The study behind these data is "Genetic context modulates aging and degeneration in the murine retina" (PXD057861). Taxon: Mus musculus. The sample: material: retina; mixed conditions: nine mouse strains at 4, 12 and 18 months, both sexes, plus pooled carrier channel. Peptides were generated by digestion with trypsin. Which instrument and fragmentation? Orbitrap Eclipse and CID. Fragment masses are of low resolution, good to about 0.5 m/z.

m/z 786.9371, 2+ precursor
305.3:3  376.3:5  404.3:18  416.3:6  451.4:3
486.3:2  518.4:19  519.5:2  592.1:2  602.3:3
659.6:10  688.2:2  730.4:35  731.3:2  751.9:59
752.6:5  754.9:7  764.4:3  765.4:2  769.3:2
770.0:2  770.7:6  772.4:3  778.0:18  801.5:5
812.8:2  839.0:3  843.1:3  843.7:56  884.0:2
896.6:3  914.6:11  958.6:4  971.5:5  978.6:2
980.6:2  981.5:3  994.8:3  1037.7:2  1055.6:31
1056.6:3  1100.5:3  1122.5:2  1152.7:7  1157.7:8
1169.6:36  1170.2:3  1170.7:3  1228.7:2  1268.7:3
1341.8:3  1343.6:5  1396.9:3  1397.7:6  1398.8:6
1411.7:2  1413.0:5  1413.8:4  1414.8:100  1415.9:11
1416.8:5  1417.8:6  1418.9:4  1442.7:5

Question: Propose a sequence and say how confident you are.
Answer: [TMTpro]-VNPDAIGGEALGR
Confidence in the match: 99%

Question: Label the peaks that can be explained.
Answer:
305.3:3 [?]  376.3:5 [a1]  404.3:18 [b1]  416.3:6 [y4]  451.4:3 [?]
486.3:2 [?]  518.4:19 [b2]  519.5:2 [b2 isotope]  592.1:2 [?]  602.3:3 [y6]
659.6:10 [y7]  688.2:2 [?]  730.4:35 [b4]  731.3:2 [b4 isotope]  751.9:59 [?]
752.6:5 [?]  754.9:7 [?]  764.4:3 [?]  765.4:2 [?]  769.3:2 [?]
770.0:2 [?]  770.7:6 [?]  772.4:3 [y8]  778.0:18 [prec-H2O²⁺]  801.5:5 [b5]
812.8:2 [?]  839.0:3 [?]  843.1:3 [?]  843.7:56 [y9]  884.0:2 [?]
896.6:3 [b6-H2O]  914.6:11 [b6]  958.6:4 [y10]  971.5:5 [b7]  978.6:2 [?]
980.6:2 [?]  981.5:3 [?]  994.8:3 [?]  1037.7:2 [y11-H2O]  1055.6:31 [y11]
1056.6:3 [y11 isotope]  1100.5:3 [?]  1122.5:2 [?]  1152.7:7 [y12-NH3]  1157.7:8 [b9]
1169.6:36 [y12]  1170.2:3 [?]  1170.7:3 [?]  1228.7:2 [b10]  1268.7:3 [?]
1341.8:3 [b11]  1343.6:5 [?]  1396.9:3 [?]  1397.7:6 [?]  1398.8:6 [b12]
1411.7:2 [?]  1413.0:5 [?]  1413.8:4 [?]  1414.8:100 [?]  1415.9:11 [?]
1416.8:5 [?]  1417.8:6 [?]  1418.9:4 [?]  1442.7:5 [?]

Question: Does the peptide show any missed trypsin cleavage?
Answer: There are none.

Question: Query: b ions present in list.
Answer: b1, b2, b4, b5, b6, b7, b9, b10, b11 and b12.

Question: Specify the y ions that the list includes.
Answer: y4, y6, y7, y8, y9, y10, y11 and y12.

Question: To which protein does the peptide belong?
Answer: Beta-globin (Hbbt2, D0U293), residues 19 to 31.